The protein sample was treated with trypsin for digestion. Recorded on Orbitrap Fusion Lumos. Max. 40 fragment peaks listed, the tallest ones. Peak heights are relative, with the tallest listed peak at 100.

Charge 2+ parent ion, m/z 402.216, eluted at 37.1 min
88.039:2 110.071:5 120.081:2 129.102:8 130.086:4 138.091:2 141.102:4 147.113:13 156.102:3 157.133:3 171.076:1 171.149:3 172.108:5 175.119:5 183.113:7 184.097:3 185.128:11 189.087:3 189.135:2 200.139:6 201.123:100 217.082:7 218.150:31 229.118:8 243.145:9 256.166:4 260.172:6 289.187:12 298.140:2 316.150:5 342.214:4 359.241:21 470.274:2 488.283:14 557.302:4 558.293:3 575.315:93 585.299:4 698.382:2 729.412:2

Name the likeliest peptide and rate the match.
DLSEALR
Confidence in the match: highly likely
Competing matches: none in contention

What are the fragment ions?
  201.123 a2
  575.315 y5
  359.241 y3
  488.283 y4
  185.128 AL internal
  229.118 b2
  217.082 SE internal
  175.119 y1
  316.150 b3
  557.302 y5-H2O
  342.214 y3-NH3
  157.133 AL-CO internal
  558.293 y5-NH3
  189.087 SE-CO internal
  470.274 y4-H2O
  298.140 b3-H2O
  88.039 a1